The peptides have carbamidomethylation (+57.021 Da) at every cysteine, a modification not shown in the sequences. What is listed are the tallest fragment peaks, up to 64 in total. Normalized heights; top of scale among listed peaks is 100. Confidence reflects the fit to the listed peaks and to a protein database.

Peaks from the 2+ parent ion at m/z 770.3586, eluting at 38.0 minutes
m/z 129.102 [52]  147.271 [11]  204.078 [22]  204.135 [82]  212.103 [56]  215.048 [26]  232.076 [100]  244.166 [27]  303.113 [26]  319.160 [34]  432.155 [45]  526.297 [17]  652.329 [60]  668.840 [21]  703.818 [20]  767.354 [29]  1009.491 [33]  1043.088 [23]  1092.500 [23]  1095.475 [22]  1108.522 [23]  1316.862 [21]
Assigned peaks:
204.135 → y2 +GK
319.160 → y3 +D
652.329 → y6 +YGL
767.354 → y7 +D
1009.491 → y9 +NK
232.076 → b2 +AC
303.113 → b3 +A
432.155 → b4 +E
129.102 → y1-H2O
204.078 → a2
Ranked matches:
* ACAEVNKDYGLDGK (0.99)
PTMs: only the fixed ones; Elemental formula: C64H102N18O24S; Monoisotopic mass: 1538.7035 Da; Error: -0.6 ppm; Backbone bonds with an ion: 8 of 13; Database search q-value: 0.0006; Protein: fumarate hydratase (Fum2, Q9W3X5); Protein positions: 94-107; Protein's organism: Drosophila melanogaster; Stretches of unproven order: A1-C2, N6-K7, Y9-L11, G13-K14

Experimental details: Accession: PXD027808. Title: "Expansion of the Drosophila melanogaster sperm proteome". Taxon: Drosophila melanogaster. The sample: strain: w1118; material: sperm from seminal vesicles; time: 7 days old; medium: cornmeal medium. The enzyme used for digestion was trypsin. Acquisition was done on Q Exactive.